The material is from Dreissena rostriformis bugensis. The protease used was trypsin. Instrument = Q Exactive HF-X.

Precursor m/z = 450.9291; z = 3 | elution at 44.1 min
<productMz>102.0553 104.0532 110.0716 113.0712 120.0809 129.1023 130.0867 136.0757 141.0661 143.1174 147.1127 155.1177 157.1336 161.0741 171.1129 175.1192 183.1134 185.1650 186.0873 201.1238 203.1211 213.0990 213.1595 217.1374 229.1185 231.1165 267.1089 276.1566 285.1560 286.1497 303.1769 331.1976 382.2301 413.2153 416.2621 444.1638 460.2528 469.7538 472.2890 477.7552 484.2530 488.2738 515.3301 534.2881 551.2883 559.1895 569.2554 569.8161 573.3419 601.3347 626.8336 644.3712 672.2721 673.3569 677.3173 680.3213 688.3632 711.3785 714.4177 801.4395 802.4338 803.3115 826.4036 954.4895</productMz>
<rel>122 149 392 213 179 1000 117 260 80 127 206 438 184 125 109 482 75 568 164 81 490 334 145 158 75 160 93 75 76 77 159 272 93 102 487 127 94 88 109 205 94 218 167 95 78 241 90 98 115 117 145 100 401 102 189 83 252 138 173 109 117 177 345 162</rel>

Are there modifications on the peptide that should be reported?
No.

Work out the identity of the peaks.
129.1023 -> y1-18, 185.1650 -> a2, 110.0716 -> imm. H, 826.4036 -> y7, 147.1127 -> y1, 477.7552 -> y8^2, 954.4895 -> y8, 213.1595 -> b2, 711.3785 -> y6, 102.0553 -> imm. E, 130.0867 -> y1-17, 413.2153 -> y3, 569.8161 -> y10^2, 534.2881 -> y9^2, 484.2530 -> y4, 276.1566 -> y2

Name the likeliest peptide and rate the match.
LVALKDVQAHEK 99%

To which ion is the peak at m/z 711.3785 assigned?
The identity of the m/z 711.3785 peak is y6: the last 6 residues (VQAHEK), charge 1+.

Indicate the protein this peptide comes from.
Coatomer subunit beta (DPMN_050297, A0A9D4HM55, Dreissena polymorpha), residues 348 to 359.

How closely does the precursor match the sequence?
By calculation the m/z is 450.9295, which means an error of -0.9 ppm.

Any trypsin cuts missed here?
1, namely after K5.